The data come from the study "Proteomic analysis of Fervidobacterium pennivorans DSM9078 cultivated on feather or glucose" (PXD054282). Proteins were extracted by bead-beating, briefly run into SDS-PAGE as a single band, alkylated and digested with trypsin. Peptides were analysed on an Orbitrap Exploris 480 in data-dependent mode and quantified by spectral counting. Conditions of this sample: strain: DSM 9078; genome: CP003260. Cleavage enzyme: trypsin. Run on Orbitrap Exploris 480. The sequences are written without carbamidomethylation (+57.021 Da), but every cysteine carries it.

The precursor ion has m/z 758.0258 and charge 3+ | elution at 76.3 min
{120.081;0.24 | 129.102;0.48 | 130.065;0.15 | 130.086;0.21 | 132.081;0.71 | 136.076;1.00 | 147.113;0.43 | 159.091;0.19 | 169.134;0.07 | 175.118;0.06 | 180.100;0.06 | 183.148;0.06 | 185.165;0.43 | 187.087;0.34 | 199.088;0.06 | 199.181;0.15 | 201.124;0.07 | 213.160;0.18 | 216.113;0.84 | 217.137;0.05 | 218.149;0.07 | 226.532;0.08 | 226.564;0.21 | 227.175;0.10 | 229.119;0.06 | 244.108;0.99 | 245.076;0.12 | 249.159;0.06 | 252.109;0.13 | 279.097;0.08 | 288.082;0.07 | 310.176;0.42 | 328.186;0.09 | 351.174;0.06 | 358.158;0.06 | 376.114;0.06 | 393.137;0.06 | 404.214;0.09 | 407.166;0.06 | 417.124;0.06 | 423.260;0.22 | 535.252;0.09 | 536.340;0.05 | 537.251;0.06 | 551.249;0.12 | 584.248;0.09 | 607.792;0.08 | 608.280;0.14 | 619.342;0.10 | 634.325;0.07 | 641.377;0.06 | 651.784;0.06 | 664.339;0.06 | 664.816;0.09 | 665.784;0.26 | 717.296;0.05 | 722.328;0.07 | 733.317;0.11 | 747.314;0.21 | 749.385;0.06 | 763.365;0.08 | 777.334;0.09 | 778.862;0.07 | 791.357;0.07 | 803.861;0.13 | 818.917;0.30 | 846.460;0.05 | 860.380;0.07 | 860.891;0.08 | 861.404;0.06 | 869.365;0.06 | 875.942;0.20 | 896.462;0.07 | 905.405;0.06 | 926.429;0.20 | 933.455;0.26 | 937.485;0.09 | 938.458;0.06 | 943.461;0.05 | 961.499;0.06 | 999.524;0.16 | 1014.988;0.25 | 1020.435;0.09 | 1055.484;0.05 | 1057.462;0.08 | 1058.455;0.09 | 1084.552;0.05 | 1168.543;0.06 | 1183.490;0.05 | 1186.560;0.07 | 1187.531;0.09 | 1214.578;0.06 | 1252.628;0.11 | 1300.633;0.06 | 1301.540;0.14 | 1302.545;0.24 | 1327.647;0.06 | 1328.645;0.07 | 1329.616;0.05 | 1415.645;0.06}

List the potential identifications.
{"GWYDNPMRPGHDFYILYK": "very high, 99%"}

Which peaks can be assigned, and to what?
y1 (147.11), y2 (310.18), y3 (423.26), y4 (536.34), y7 (961.50), y10 (1252.63), y13^2 (818.92), y14^2 (875.94), y15^2 (933.46), y16^2 (1014.99), b2 (244.11), b3 (407.17), b8 (1020.44), y1-H2O (129.10), y1-NH3 (130.09), a2 (216.11), internal-IL-CO (199.18), internal-IL (227.18), internal-YD (279.10), internal-YDN (393.14), internal-PGHDFY (717.30), immonium F (120.08), immonium Y (136.08), immonium W (159.09)
Another precursor seems to contribute: VLDEMYEVMGEAK/2 at m/z 757.35, with b2 (213.16), y2 (218.15), b3 (328.19), y4 (404.21), y5 (535.25), y6 (634.33), y7 (763.37), y8 (926.43), y9 (1057.46), y11 (1301.54)